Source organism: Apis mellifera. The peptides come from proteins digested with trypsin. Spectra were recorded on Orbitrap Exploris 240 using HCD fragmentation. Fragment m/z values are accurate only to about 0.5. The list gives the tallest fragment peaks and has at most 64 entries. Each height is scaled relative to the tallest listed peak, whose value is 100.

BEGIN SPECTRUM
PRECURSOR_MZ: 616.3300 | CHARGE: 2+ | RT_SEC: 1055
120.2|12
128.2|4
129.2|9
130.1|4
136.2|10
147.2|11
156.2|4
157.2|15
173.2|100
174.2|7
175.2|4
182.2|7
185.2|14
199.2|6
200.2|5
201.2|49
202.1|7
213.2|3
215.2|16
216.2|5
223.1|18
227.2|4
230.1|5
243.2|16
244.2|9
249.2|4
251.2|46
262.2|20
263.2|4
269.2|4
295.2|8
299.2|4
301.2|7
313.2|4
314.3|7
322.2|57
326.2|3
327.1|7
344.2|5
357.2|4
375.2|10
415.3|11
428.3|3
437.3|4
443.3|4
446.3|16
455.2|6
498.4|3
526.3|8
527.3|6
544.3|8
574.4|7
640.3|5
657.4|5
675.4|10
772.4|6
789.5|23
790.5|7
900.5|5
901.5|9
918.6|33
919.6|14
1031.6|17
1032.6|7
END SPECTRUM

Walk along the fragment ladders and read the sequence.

The 2+ precursor ion, m/z 616.3300, has neutral mass 1230.645 Da.

y series (read from the C-terminus; start 19.018, water plus a proton):
y1 147.2: +128.2 = K/Q
y2 262.2: +115.0 = D
y3 375.2: +113.0 = L/I
y4 446.3: +71.1 = A
y5 574.4: +128.1 = K/Q
y6 675.4: +101.0 = T
y7 789.5: +114.1 = N
y8 918.6: +129.1 = E
y9 1031.6: +113.0 = L/I
Whole peptide (MH+) minus the last y ion: 200.1 = maybe A + E, or C + P, or L/I + S, or T + V; order not shown

For the b series, read from the N-terminus and start from a proton (1.007):
b2 201.2: +200.2 = maybe A + E, or C + P, or L/I + S, or T + V; order not shown
b3 314.3: +113.1 = L/I
b4 443.3: +129.0 = E

From these steps alone: {200.2}LENT(K/Q)ALD(K/Q). Any L could be I.

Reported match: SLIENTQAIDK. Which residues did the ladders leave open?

- SL: calculated 200.116, observed 200.2
Total: 1230.646 Da calculated, 1230.645 Da from the precursor.

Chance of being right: 99%
Fragment matches:
mz,ion
129.2,y1-H2O
147.2,y1
173.2,a2
201.2,b2
262.2,y2
314.3,b3
357.2,y3-H2O
375.2,y3
415.3,a4
428.3,y4-H2O
443.3,b4
446.3,y4
574.4,y5
640.3,b6-H2O
657.4,y6-H2O
675.4,y6
772.4,y7-NH3
789.5,y7
790.5,y7 isotope
900.5,y8-H2O
901.5,y8-NH3
918.6,y8
919.6,y8 isotope
1031.6,y9
1032.6,y9 isotope